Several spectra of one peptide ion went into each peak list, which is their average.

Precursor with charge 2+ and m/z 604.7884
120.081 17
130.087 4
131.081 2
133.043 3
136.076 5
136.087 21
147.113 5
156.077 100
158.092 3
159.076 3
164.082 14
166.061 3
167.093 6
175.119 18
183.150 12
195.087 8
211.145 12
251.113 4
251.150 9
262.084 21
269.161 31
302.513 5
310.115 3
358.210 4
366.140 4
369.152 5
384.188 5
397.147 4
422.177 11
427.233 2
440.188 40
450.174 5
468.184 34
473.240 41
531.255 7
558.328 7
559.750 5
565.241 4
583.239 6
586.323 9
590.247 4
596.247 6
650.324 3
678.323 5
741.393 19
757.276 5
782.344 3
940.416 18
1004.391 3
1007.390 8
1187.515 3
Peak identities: imm. F 120.081, a2 131.081, y1 156.077, b2 159.076, internal GH-CO 167.093, internal PI-CO 183.150, internal GH 195.087, internal PI 211.145, y2-H2O 251.150, y2 269.161, internal DGH 310.115, internal PIF 358.210, y3 384.188, internal SDGH 397.147, a5 440.188, b5-H2O 450.174, b5 468.184, internal PIFD 473.240, y4 531.255, b6 565.241, internal PIFDI 586.323, a7 650.324, b7 678.323, y6 741.393, b9 940.416
Candidates:
#1 ASDGHPIFDIH [firm]
Calculated monoisotopic mass: 1207.5622 Da
Residues whose order the peaks leave open: A1-S2, D3-H5

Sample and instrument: Biological source: Escherichia coli. Note that fragmentation was by HCD.